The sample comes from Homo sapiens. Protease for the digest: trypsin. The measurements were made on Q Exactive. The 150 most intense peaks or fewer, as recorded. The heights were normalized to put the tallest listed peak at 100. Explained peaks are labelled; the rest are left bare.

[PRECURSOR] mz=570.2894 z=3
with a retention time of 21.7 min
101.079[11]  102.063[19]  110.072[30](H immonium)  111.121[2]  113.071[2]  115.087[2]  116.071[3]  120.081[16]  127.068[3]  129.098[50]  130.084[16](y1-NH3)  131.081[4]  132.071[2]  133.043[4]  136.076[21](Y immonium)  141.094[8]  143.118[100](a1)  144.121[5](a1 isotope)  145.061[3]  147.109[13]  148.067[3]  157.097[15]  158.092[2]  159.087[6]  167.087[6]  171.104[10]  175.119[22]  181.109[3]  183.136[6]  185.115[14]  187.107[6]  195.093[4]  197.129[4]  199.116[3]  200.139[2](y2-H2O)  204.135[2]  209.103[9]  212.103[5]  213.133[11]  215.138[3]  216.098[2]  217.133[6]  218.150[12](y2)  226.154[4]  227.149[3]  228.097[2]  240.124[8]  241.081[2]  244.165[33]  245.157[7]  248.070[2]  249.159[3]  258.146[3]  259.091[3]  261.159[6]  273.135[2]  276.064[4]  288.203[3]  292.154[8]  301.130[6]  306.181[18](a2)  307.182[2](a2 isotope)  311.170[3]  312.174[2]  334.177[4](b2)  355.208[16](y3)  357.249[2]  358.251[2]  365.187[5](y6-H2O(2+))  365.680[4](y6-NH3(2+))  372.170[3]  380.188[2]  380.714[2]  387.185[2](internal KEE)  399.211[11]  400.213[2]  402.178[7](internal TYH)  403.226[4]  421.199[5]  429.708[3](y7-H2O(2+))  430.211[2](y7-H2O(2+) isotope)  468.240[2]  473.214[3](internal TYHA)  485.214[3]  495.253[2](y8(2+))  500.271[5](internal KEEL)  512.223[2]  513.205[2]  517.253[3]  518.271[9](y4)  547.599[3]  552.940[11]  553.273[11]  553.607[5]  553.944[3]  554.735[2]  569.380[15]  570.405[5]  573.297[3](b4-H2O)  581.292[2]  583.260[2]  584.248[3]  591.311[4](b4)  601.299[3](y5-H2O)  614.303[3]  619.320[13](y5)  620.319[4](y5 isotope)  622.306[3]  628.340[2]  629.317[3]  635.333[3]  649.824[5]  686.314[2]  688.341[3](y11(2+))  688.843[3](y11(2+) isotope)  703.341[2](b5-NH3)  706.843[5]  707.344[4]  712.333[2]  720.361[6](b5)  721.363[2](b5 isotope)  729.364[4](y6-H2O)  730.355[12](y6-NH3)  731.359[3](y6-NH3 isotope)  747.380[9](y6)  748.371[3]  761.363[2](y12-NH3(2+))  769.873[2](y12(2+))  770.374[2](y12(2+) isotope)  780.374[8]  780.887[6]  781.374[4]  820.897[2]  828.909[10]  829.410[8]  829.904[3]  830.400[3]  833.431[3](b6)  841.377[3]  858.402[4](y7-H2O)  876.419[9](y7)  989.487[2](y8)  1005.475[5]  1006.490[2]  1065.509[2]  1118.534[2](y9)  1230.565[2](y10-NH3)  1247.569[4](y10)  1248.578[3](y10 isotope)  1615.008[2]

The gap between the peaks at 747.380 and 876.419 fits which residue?
The peaks are 129.039 apart, matching glutamate (E) with residue mass 129.043.

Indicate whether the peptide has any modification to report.
Yes: carbamidomethylation on the N-terminus.

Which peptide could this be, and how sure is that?
[+57.0215]-LYKEELEQTYHAK (highly likely)

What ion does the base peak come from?
At m/z 143.118: a1, corresponding to the first residue (L), charge 1+, minus CO.